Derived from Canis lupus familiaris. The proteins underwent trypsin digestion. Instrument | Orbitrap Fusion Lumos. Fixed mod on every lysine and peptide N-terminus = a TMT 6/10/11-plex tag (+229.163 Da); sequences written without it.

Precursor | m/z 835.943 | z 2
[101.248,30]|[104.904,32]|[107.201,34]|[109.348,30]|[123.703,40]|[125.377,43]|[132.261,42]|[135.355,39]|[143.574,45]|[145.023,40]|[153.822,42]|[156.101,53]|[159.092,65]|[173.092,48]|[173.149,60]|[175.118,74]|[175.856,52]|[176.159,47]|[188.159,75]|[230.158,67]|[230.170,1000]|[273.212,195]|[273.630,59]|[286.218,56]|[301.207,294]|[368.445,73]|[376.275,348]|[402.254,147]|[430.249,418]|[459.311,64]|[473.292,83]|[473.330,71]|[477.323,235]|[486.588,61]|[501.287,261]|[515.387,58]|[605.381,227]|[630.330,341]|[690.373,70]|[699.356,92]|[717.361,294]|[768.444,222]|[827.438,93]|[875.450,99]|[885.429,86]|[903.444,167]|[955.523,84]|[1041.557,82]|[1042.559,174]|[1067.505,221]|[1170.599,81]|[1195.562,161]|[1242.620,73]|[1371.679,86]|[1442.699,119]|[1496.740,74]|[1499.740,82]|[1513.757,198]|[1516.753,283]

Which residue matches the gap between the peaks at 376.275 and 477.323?
Here the gap is 101.048, a match for threonine (T) with its residue mass of 101.048.

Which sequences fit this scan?
AEAESWYQTK [99%]

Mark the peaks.
376.275 -> y1; 477.323 -> y2; 605.381 -> y3; 768.444 -> y4; 1041.557 -> y6; 1170.599 -> y7; 301.207 -> b1; 430.249 -> b2; 501.287 -> b3; 630.330 -> b4; 717.361 -> b5; 903.444 -> b6; 459.311 -> y2-H2O; 699.356 -> b5-H2O; 885.429 -> b6-H2O; 273.212 -> a1; 402.254 -> a2; 473.292 -> a3; 875.450 -> a6; 159.092 -> immonium W; 230.170 -> whole tag

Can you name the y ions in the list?
y1, y2, y3, y4, y6 and y7.

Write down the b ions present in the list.
b1, b2, b3, b4, b5 and b6.

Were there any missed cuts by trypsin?
No.